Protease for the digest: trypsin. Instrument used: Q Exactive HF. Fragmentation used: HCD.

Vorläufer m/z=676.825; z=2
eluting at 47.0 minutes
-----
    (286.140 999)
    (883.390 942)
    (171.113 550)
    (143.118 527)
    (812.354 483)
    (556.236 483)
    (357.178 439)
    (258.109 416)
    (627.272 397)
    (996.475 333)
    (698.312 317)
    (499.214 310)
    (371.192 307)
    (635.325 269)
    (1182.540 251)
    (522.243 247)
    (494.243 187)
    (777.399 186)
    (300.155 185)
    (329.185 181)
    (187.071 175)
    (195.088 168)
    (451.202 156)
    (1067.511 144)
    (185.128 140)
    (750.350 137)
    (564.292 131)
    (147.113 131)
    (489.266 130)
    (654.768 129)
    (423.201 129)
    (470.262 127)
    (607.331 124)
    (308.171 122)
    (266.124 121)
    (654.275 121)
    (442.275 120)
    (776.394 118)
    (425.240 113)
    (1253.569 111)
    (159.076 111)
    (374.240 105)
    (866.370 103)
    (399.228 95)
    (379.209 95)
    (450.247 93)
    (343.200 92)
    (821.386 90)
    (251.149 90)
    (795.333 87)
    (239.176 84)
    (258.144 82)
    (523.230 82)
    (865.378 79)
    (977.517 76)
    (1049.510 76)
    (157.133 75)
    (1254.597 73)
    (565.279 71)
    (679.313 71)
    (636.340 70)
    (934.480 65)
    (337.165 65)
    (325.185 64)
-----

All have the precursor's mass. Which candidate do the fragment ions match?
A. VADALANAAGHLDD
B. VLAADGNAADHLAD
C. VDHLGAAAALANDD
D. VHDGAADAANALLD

Candidate A. Match counts for b and y ions: 14 for A, 3 for B, 1 for C and 1 for D.

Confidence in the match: secure
Fragment matches:
286.140 → b3
883.390 → y9
171.113 → b2
143.118 → a2
812.354 → y8
556.236 → y5
357.178 → b4
258.109 → ADA internal
627.272 → y6
996.475 → y10
698.312 → y7
499.214 → y4
371.192 → ADAL internal
1182.540 → y12
300.155 → DAL internal
329.185 → a4
187.071 → AD internal
195.088 → GH internal
1067.511 → y11
185.128 → AL internal
423.201 → GHLD internal
470.262 → b5
308.171 → GHL internal
266.124 → AGH internal
1253.569 → y13
159.076 → AD-CO internal
866.370 → y9-NH3
379.209 → AGHL internal
251.149 → HL internal
795.333 → y8-NH3
258.144 → a3
865.378 → y9-H2O
1049.510 → y11-H2O
157.133 → AL-CO internal
337.165 → AAGH internal